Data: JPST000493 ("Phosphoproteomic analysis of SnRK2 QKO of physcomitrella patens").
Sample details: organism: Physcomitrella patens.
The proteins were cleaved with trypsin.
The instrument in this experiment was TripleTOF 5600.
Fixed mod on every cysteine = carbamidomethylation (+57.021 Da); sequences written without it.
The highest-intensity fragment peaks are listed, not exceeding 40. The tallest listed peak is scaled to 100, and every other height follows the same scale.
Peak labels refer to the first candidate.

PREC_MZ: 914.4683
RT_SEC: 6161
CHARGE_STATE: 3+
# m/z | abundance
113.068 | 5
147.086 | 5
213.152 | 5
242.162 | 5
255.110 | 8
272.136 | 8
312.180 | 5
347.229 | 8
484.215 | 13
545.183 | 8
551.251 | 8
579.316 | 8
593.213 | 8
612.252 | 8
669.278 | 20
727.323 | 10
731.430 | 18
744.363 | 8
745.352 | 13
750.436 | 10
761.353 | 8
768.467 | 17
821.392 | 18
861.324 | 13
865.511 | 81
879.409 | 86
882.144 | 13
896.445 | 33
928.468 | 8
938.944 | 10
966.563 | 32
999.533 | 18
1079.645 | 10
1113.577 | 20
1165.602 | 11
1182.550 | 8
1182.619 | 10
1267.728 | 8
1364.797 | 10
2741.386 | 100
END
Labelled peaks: y3 +ISK (347.229), y7 (768.467), y8 +P (865.511), y9 +T (966.563), y10 +L (1079.645), y12 +ST (1267.728), y13 +P (1364.797), y14^2 +P (731.430), y17^2 +INS[+79.9663] (928.468), b2 +DR (272.136), b4 +PD (484.215), b6 +FI (744.363), b9 +AAI (999.533), b10 +N (1113.577), b17^2 (938.944), y7-H2O (750.436), b2-NH3 (255.110), b16-H2O^2 (879.409), precursor (2741.386)
Ranked matches:
1. DRPDFIAAINS[+79.9663]PPSTLTPPPVQISK - 99%
Modifications: phosphorylation on S11 | Elemental formula: C120H194N31O40P | Calculated mass: 2740.3837 Da | Explained intensity: 68% | Bonds covered: 14 of 24 | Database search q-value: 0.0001 | Residues whose order the peaks leave open: D1-R2, P3-D4, F5-I6, S14-T15, P19-Q22, I23-K25